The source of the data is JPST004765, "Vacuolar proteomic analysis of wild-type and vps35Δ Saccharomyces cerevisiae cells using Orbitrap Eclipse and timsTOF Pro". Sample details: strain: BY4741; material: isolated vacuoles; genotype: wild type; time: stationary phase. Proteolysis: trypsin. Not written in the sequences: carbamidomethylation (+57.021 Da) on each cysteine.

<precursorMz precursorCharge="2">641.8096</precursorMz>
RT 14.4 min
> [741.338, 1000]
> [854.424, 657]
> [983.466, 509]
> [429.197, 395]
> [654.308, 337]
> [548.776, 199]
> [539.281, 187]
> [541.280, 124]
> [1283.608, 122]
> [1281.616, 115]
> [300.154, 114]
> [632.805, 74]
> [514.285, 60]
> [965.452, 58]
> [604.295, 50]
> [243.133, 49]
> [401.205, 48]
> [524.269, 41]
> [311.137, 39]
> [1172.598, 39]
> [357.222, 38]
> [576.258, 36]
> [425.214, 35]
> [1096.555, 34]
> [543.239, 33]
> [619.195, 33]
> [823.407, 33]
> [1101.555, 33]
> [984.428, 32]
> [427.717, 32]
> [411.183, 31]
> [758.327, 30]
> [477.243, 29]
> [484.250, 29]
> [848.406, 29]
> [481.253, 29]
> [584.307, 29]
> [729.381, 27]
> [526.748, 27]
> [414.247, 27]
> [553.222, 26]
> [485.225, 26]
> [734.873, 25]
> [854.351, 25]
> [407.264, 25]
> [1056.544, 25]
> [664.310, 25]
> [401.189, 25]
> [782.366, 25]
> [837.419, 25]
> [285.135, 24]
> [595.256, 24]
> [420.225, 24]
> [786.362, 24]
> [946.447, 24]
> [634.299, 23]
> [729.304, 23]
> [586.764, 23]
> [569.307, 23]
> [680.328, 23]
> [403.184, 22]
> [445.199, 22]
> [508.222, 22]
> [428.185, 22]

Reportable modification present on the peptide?
No, nothing to report.

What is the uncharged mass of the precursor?
(m/z − 1.00728) × 2 = 1281.605 Da.

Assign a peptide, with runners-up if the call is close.
1. GEIELSDGSTFK (confidence 0.99)

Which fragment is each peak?
539.281 y5 | 654.308 y6 +D | 741.338 y7 +S | 854.424 y8 +L | 427.717 y8 2+ | 983.466 y9 +E | 1096.555 y10 +I | 548.776 y10 2+ | 300.154 b3 +GEI | 429.197 b4 +E | 965.452 y9-H2O | 604.295 y11-H2O 2+ | 411.183 b4-H2O | 524.269 b5-H2O | 401.205 a4 | 632.805 parent-H2O 2+ | 243.133 int. EI

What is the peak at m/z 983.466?
m/z 983.466: y9, the last 9 residues (ELSDGSTFK), charge 1+.

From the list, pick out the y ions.
y5, y6, y7, y8, y9 and y10.